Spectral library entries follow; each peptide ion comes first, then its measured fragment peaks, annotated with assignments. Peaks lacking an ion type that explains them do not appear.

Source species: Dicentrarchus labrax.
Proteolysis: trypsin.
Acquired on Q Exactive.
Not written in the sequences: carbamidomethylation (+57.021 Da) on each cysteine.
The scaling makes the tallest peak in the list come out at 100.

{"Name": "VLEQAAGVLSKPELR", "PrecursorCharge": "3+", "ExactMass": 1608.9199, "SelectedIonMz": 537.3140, "mz": [185.1647,842.5082,514.2982,729.4237,175.1188,998.5980,213.1595,288.2026,1069.6350,1140.6719,626.3596,535.3214,642.3928,570.8401,699.3899,499.8027], "intensity": [100,69,60,54,46,43,38,36,26,22,21,19,19,17,16,14], "annotation": ["a2+","y7+","y4+","y6+","y1+","y9+","b2+","y2+","y10+","y11+","y12-NH3++","y10++","y5+","y11++","y13++","y9++"]}
P(correct): 99%

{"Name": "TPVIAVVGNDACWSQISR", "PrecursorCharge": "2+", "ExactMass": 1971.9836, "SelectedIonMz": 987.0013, "mz": [1293.5658,1392.6315,482.2977,298.1765,1491.6989,1562.7319,1007.4697,411.2603,581.3665,199.1079,1236.5424,197.1283,381.2488,383.2650,480.3183,310.2119,169.1337,171.1131,776.4120,464.2864,563.3540,175.1190,262.1511,284.1968,270.1804,936.4359,280.1653,185.1285,158.0924], "intensity": [100,93,54,54,44,39,36,35,32,23,23,22,22,20,19,16,15,15,13,12,12,11,10,9,8,8,8,7,7], "annotation": ["y11+","y12+","b5+","b3+","y13+","y14+","y8+","b4+","b6+","b2+","y10+","int(PV)","int(PVIA)","a4+","int(PVIAV)","int(PVI)","int(PV-CO)","a2+","y6+","b5-H2O+","b6-H2O+","y1+","y2+","int(VIA)","a3+","y7+","b3-H2O+","int(IA)","y1-NH3+"]}
P(correct): 99%

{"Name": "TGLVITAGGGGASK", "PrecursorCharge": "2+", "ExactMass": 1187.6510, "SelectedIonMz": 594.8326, "mz": [86.0970,272.1602,705.3514,818.4330,147.1127,371.2282,129.1021,604.3029,533.2678,84.0814,343.2339,159.0764,254.1498,130.0863,234.1447,917.5000], "intensity": [100,70,39,34,19,19,17,17,15,15,14,13,12,11,9,7], "annotation": ["imm(L/I)","b3+","y9+","y10+","y1+","b4+","y1-H2O+","y8+","y7+","imm(K-NH3)","a4+","b2+","b3-H2O+","y1-NH3+","y2+","y11+"]}
P(correct): 99%